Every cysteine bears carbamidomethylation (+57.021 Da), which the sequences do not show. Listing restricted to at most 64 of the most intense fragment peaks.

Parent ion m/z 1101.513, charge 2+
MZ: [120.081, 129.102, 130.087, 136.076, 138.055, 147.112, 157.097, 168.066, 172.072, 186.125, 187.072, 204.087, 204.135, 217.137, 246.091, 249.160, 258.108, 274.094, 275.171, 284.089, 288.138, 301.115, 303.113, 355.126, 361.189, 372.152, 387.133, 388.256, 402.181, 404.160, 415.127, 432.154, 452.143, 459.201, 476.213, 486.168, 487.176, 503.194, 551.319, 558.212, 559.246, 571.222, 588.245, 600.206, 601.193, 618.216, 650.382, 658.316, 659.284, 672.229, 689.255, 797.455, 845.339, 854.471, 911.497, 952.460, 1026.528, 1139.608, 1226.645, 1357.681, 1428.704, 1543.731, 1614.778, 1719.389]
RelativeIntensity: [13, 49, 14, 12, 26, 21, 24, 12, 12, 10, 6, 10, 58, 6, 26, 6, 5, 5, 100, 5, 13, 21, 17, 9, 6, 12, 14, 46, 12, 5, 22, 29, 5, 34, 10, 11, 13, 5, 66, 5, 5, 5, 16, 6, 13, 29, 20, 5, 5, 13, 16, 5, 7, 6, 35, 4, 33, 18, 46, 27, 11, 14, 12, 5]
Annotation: 147.112 y1; 204.135 y2; 275.171 y3; 388.256 y4; 551.319 y5; 650.382 y6; 797.455 y7; 854.471 y8; 911.497 y9; 1026.528 y10; 1139.608 y11; 1226.645 y12; 1357.681 y13; 1428.704 y14; 1543.731 y15; 1614.778 y16; 157.097 b1; 288.138 b2; 402.181 b3; 459.201 b4; 588.245 b5; 659.284 b6; 845.339 b8; 130.087 y1-NH3; 186.125 y2-H2O; 571.222 b5-NH3; 129.102 a1; 172.072 int NG; 187.072 int GE; 246.091 int MN; 258.108 int GEA; 301.115 int NGE; 303.113 int MNG; 361.189 int GGFV; 372.152 int NGEA; 432.154 int MNGE; 120.081 imm(F); 136.076 imm(Y)
Peptide: [Carbamyl]-IMNGEADAMSLDGGFVYIAGK, probability 85%
Calculated mass: 2201.0133 Da | Share of listed intensity explained: 77% | Backbone bonds with an ion: 20 of 20 | Source protein: Serotransferrin (TF, P02787) | Residues: 400-420 | Protein's organism: Homo sapiens | Neutral mass: 2201.011 Da | Residues whose order the peaks leave open: none

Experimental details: This sample is of Homo sapiens origin. Sample conditions: material: serum; clinical group: HLA-conferred type 1 diabetes risk. Proteins were subjected to digestion with trypsin. The peptide ions were fragmented by HCD; the mass spectrometer was Q Exactive HF.